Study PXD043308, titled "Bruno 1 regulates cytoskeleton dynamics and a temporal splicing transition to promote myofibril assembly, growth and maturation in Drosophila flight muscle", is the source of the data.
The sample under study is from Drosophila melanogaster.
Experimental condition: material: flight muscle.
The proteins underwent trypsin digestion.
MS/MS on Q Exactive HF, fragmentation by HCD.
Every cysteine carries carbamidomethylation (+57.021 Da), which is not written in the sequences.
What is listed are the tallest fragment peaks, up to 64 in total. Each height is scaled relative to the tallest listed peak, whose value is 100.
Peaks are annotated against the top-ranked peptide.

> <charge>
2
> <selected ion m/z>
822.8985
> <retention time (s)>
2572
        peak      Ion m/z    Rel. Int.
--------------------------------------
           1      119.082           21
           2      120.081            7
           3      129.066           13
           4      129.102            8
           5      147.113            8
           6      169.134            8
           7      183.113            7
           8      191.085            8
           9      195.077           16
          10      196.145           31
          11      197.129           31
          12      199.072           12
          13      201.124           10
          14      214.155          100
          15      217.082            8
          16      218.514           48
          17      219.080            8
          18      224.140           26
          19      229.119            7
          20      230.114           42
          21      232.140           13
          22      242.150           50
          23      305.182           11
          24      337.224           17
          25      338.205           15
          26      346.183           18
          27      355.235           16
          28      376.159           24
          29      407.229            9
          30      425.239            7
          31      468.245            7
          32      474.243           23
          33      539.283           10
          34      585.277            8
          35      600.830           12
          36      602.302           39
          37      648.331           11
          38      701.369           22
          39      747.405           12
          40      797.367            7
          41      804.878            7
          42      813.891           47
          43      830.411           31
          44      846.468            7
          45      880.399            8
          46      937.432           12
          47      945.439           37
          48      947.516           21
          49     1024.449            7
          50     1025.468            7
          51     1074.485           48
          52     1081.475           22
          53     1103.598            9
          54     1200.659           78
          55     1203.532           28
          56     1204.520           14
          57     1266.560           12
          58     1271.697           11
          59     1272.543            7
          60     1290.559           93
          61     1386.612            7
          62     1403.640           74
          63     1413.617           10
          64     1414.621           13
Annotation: 232.14 (y2 +GR) | 346.18 (y3 +N) | 474.24 (y4 +Q) | 602.30 (y5 +Q) | 701.37 (y6 +V) | 830.41 (y7 +E) | 945.44 (y8 +D) | 1074.49 (y9 +E) | 1203.53 (y10 +E) | 1290.56 (y11 +S) | 1403.64 (y12 +L) | 242.15 (b2 +QI) | 355.24 (b3 +L) | 585.28 (y5-NH3) | 1272.54 (y11-H2O) | 1386.61 (y12-NH3) | 224.14 (b2-H2O) | 337.22 (b3-H2O) | 338.21 (b3-NH3) | 425.24 (b4-NH3) | 797.37 (b7-H2O) | 214.16 (a2) | 813.89 (precursor-H2O^2) | 183.11 (internal-LS-H2O) | 199.07 (internal-SE-H2O) | 201.12 (internal-LS) | 217.08 (internal-SE) | 229.12 (internal-EV)
Assignment: QILSEEDEVQQNGR, probability 99%
PTMs: none; Formula: C66H109N21O28; Calculated mass: 1643.7751 Da; Error: +4.5 ppm; Explained intensity: 57%; Backbone bonds with an ion: 11 of 13; Precursor neutral mass: 1643.782 Da
Further peaks fit a co-eluting peptide: TQFGQGSGPEDAYSAK, charge 2, m/z 821.87; its peaks: 147.11 (y1) | 230.11 (b2) | 305.18 (y3) | 468.25 (y4) | 539.28 (y5) | 937.43 (y9) | 1081.48 (y11) | 1266.56 (y13)